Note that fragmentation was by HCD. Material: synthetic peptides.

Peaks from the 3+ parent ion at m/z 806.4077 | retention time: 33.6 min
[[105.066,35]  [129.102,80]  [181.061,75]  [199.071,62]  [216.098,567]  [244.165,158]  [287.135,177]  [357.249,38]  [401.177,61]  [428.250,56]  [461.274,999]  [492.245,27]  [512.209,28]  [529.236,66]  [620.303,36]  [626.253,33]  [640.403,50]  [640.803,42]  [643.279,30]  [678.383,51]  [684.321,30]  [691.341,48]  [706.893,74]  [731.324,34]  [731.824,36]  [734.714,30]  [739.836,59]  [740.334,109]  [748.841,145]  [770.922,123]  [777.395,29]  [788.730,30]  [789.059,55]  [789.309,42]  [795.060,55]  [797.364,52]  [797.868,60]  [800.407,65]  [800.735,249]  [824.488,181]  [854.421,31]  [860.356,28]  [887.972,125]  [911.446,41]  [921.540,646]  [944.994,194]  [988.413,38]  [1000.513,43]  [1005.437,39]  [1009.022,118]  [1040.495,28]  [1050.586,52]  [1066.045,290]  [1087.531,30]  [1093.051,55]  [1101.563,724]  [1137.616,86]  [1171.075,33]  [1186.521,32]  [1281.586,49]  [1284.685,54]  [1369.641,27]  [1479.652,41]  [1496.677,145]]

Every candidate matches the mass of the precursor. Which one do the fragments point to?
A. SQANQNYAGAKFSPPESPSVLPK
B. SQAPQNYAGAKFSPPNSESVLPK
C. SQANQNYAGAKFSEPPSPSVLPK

C = SQANQNYAGAKFSEPPSPSVLPK. b and y ions matched in the spectrum: 22 for A, 7 for B and 28 for C.

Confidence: 0.99
Assigned peaks: 129.102 = y1-18; 199.071 = b2-17; 216.098 = b2; 244.165 = y2; 287.135 = b3; 357.249 = y3; 401.177 = b4; 461.274 = y9^2+; 492.245 = int(KFSE); 512.209 = b5-17; 529.236 = b5; 626.253 = b6-17; 640.403 = y6; 640.803 = b12^2+; 643.279 = b6; 684.321 = b13^2+; 706.893 = y13^2+; 734.714 = y21^3+; 739.836 = b14-18^2+; 740.334 = b14-17^2+; 748.841 = b14^2+; 770.922 = y15^2+; 777.395 = y22^3+; 789.309 = b7-17; 797.364 = b15^2+; 797.868 = b15^2+ 13C; 800.407 = precursor-18^3+; 800.735 = precursor-17^3+; 824.488 = y8; 860.356 = b8-17; 887.972 = y17^2+; 921.540 = y9; 944.994 = y18^2+; 988.413 = b10-17; 1000.513 = y19-17^2+; 1005.437 = b10; 1009.022 = y19^2+; 1050.586 = y10; 1066.045 = y20^2+; 1087.531 = b21^2+; 1093.051 = y21-17^2+; 1101.563 = y21^2+; 1137.616 = y11; 1284.685 = y12; 1479.652 = b14-17; 1496.677 = b14